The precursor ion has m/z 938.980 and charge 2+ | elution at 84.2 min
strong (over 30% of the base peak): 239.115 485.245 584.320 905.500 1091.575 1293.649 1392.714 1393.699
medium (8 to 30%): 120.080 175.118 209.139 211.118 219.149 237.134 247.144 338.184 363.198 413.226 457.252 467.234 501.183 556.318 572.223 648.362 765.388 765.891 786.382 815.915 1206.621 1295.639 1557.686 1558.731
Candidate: FVTHVSDWGSLATISTR
Confidence: firm
Taxon: Rattus norvegicus
Order not shown by the fragments: F1-V2, G9-L11, A12-I14, S15-T16
Ion assignments:
* 120.080 = imm. F
* 175.118 = y1
* 209.139 = int(HV-CO)
* 211.118 = int(TH-CO)
* 219.149 = a2
* 237.134 = int(HV)
* 239.115 = int(TH)
* 247.144 = b2
* 338.184 = int(VTH)
* 363.198 = y3
* 467.234 = b4-H2O
* 485.245 = b4
* 584.320 = b5
* 648.362 = y6
* 765.388 = y14++
* 765.891 = y14++ M+1
* 786.382 = b7
* 815.915 = y15++
* 905.500 = y9
* 1091.575 = y10
* 1206.621 = y11
* 1293.649 = y12
* 1392.714 = y13

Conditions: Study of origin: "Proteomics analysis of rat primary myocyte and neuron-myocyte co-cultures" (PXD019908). The sample comes from Rattus norvegicus. The enzyme used for digestion was trypsin. Measured on Q Exactive.